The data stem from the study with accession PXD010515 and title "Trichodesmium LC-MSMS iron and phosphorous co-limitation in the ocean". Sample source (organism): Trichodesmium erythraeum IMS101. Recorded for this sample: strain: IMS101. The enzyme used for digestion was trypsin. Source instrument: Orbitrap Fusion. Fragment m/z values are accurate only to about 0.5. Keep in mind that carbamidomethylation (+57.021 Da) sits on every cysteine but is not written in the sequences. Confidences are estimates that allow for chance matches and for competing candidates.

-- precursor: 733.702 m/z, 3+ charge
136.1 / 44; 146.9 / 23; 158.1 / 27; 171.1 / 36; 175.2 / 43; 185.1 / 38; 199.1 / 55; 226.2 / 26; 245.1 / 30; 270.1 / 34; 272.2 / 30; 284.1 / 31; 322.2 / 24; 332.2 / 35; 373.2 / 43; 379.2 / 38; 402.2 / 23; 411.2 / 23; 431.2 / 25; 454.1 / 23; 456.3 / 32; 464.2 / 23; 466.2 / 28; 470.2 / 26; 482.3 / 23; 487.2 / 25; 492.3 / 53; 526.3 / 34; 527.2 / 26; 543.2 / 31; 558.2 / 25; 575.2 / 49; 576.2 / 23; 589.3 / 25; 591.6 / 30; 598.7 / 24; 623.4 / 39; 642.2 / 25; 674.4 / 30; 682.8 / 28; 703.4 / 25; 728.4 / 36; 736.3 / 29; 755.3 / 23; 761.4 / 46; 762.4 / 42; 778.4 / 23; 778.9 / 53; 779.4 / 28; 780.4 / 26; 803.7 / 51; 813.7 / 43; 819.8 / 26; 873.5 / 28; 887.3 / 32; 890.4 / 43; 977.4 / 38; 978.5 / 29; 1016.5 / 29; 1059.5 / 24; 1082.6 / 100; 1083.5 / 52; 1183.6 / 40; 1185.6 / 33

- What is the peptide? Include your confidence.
  EPLGLIIDENQSEWSDVVR
Est. probability: 99%
Other possibilities: nothing close

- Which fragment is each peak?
  y1 (175.2); y3 (373.2); y5 (575.2); y6 (761.4); y7 (890.4); y8 (977.4); b6 (623.4); b7 (736.3); y1-NH3 (158.1); y4-H2O (470.2); y5-NH3 (558.2); y7-NH3 (873.5); b3-H2O (322.2); b4-H2O (379.2); b5-H2O (492.3); a2 (199.1); y5 M+1 (576.2); y8 M+1 (978.5)

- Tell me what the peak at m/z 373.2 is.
  The peak at m/z 373.2 is the ion y3, which here means the last 3 residues (VVR), charge 1+.

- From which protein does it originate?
  Na-Ca exchanger/integrin-beta4 (Tery_4754, Q10VL5), residues 3066 to 3084.